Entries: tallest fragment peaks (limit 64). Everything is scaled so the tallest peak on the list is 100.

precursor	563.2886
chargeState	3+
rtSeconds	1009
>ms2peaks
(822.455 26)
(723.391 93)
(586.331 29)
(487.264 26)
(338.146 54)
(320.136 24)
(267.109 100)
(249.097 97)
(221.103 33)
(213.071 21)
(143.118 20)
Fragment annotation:
m/z 249.097: b2-H2O
m/z 267.109: b2
m/z 320.136: b3-H2O
m/z 338.146: b3
m/z 487.264: y5
m/z 586.331: y6
m/z 723.391: y7
m/z 822.455: y8
Proposed peptide: EHAVSAGDVVHVRPAGS
Confidence in the match: highly likely
PTMs: none | Monoisotopic mass: 1686.8438 Da | Precursor mass error: +0.1 ppm | Intensity explained: 86% | Cleavages seen: 6 of 16 | Neutral mass: 1686.844 Da | Stretches of unproven order: E1-H2, V4-V9, R13-S17

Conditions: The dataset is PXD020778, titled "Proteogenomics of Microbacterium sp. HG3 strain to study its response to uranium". Material from Microbacterium sp. was analysed. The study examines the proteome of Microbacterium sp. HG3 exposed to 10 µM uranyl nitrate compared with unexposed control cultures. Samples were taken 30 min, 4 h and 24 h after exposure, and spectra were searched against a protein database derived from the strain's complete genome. Conditions of this sample: strain: HG3. Proteolysis was carried out with trypsin. Acquired on Q Exactive HF.